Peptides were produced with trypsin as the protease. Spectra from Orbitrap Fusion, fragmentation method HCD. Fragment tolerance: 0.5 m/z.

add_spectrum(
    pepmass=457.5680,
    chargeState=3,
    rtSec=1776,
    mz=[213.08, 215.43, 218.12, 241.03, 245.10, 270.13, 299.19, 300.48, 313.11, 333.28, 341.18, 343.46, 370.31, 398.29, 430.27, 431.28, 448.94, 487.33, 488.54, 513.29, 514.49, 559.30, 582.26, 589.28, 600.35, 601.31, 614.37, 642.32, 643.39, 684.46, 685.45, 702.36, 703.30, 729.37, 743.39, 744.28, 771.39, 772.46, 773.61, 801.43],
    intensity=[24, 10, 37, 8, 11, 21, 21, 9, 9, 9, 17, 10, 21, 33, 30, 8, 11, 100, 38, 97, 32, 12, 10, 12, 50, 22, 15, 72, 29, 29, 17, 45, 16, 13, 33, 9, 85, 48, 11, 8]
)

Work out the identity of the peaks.
218.12 y2 +AK; 333.28 y3 +D; 430.27 y4 +P; 600.35 y6 +LG; 729.37 y7 +E; 299.19 b3 +RAA; 398.29 b4 +V; 513.29 b5 +D; 642.32 b6 +E; 771.39 b7 +E; 370.31 a4; 487.33 y5 or y9++; 431.28 y4 isotope; 601.31 y6 isotope; 643.39 b6 isotope; 772.46 b7 isotope

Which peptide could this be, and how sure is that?
RAAVDEELGPDAK - near certain, 99%

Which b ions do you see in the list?
b3, b4, b5, b6 and b7.

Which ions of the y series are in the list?
y2, y3, y4, y6 and y7.

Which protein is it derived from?
Pre-mRNA-processing factor 19 homolog 2 (PRP19B, O22785), residues 154 to 166 (shared; other genes: 2).

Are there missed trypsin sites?
1 left uncut: after R1.